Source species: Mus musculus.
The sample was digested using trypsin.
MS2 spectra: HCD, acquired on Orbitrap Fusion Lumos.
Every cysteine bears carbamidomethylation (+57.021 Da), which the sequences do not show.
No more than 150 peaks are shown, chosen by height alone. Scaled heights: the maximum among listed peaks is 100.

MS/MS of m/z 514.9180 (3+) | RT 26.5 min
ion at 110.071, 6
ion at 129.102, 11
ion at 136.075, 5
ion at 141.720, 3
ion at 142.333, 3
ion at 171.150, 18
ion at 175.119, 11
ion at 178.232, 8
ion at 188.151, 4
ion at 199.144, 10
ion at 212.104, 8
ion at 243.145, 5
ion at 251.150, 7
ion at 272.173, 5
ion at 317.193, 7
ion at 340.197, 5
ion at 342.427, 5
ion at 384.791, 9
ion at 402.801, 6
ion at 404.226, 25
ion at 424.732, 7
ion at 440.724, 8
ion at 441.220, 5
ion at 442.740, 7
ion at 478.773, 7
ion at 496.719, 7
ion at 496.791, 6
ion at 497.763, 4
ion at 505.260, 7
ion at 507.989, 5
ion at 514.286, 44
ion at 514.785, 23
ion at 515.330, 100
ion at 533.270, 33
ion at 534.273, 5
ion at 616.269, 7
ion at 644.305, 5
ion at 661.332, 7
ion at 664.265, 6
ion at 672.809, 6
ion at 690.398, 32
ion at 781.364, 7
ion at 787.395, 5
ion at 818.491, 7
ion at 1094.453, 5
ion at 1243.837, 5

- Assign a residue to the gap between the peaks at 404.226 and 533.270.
  The interval measures 129.044 and matches glutamate (E), residue mass 129.043.

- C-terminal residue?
  Arginine [R].

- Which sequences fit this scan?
  VVLHCGDTQESAAR [99%]

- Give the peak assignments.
  - 110.071: imm(H)
- 171.150: a2
- 175.119: y1
- 199.144: b2
- 251.150: int. LH
- 317.193: y3
- 404.226: y4
- 533.270: y5
- 534.273: y5 M+1
- 616.269: y11^2+
- 644.305: y6-17
- 661.332: y6
- 672.809: y12^2+
- 781.364: b7
- 1094.453: y10

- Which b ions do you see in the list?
  b2 and b7.

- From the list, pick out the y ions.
  y1, y3, y4, y5, y6, y10, y11 and y12.

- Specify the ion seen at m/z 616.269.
  m/z 616.269 is due to y11^2+, that is, the last 11 residues (HCGDTQESAAR), charge 2+.